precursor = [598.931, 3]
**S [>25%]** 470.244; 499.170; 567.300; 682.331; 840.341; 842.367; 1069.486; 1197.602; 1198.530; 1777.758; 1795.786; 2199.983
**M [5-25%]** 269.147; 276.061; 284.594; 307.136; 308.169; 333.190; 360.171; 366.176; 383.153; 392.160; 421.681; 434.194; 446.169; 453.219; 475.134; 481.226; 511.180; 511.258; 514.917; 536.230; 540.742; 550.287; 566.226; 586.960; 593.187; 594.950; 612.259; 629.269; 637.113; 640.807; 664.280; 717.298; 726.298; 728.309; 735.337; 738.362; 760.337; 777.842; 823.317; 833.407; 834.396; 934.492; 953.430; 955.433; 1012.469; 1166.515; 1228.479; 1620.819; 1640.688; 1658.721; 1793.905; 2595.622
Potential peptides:
* HSGGC[+57.0215]LNGGLC[+57.0215]DPHTGR [0.99]
Elemental formula: C70H111N27O25S2; Calculated mass: 1793.7686 Da; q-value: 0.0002; From protein: Multiple epidermal growth factor-like domains protein 6 (MEGF6, O75095); Species: Homo sapiens; Residues whose order the peaks leave open: H1-C5, T15-R17
Peak identities:
| m/z | ion |
|---|---|
| 333.190 | y3 |
| 470.244 | y4 |
| 567.300 | y5 |
| 682.331 | y6 |
| 842.367 | y7 |
| 421.681 | y7++ |
| 955.433 | y8 |
| 1012.469 | y9 |
| 1069.486 | y10 |
| 499.170 | b5 |
| 612.259 | b6 |
| 726.298 | b7 |
| 392.160 | b8++ |
| 840.341 | b9 |
| 953.430 | b10 |
| 1228.479 | b12 |
| 453.219 | y4-NH3 |
| 1166.515 | y11-NH3 |
| 1640.688 | y16-NH3 |
| 383.153 | b8-H2O++ |
| 823.317 | b9-NH3 |
| 446.169 | internal-GLC[+57.0215]D |

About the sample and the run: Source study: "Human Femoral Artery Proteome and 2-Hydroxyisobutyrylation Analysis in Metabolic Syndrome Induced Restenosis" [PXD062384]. The biological source of the sample is Homo sapiens. The proteins were cleaved with trypsin. Recorded on timsTOF Pro. Charge deconvolution was applied to those fragments whose charge was readable.